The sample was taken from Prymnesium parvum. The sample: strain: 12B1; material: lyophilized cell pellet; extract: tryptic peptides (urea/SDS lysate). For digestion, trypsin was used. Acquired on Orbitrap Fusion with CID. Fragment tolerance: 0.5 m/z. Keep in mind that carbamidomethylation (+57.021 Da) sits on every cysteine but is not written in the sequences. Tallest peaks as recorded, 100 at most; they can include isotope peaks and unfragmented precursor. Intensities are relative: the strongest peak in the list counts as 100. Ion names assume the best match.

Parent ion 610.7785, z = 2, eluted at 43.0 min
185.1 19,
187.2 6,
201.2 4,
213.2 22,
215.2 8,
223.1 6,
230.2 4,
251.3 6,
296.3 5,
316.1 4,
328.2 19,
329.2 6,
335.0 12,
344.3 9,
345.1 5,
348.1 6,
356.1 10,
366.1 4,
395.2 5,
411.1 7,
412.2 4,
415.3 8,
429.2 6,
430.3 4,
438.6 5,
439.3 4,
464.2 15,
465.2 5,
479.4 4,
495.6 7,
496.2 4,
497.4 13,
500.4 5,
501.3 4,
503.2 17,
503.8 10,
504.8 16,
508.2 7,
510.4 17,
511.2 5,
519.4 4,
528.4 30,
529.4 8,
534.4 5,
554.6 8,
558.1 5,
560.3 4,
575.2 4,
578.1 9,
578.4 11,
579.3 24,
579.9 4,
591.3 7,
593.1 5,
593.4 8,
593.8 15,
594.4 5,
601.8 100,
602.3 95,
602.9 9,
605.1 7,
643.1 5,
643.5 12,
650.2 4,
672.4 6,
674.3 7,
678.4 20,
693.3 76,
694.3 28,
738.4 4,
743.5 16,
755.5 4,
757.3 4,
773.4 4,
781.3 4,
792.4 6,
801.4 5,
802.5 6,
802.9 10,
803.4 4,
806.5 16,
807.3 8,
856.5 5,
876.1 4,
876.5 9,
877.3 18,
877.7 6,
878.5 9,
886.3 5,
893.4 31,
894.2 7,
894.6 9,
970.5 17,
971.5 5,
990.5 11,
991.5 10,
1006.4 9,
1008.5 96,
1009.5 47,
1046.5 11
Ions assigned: b2 at 213.2, b3 at 328.2, y2 at 335.0, b4 at 415.3, y3 at 464.2, y3 13C at 465.2, y8++ at 504.8, b5-H2O at 510.4, b5-H2O 13C at 511.2, b5 at 528.4, b5 13C at 529.4, y4-H2O at 560.3, p-H2O++ at 601.8, b6 at 643.5, y5 at 693.3, y5 13C at 694.3, y6 at 806.5, y6 13C at 807.3, y7 at 893.4, y8 at 1008.5, y8 13C at 1009.5, b9 at 1046.5
Call: LVDSLDNECR - near certain
Molecular formula: C48H81N15O20S | Precursor error: -6.4 ppm | Matched intensity: 47% | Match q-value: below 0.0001 | Protein: RCC1-like domain-containing protein (AB1Y20_016572, A0AB34IDR3) | Species: Prymnesium parvum